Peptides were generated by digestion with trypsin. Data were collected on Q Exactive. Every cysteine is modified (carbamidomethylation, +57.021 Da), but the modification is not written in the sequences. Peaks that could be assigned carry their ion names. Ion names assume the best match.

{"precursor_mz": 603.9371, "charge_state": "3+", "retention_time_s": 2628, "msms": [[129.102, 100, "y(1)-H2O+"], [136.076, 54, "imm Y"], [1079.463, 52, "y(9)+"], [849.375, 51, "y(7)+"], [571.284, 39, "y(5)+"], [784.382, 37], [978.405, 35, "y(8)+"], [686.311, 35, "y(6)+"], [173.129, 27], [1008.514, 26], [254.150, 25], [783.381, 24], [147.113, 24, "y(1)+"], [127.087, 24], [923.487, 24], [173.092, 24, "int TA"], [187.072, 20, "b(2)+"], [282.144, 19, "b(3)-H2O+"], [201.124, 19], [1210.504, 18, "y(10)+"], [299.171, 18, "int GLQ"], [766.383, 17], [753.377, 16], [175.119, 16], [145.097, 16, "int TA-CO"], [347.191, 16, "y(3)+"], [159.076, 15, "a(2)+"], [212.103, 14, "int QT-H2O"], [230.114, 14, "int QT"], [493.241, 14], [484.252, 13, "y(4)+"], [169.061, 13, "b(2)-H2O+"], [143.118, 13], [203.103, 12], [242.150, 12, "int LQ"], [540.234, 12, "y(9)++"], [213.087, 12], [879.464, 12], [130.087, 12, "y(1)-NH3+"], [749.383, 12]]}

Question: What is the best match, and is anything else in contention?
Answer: {"EGLQTAMTEYDSHAEK": 0.99}

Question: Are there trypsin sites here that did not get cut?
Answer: None.

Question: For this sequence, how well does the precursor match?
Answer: The error is +0.4 ppm relative to the theoretical m/z of 603.9368.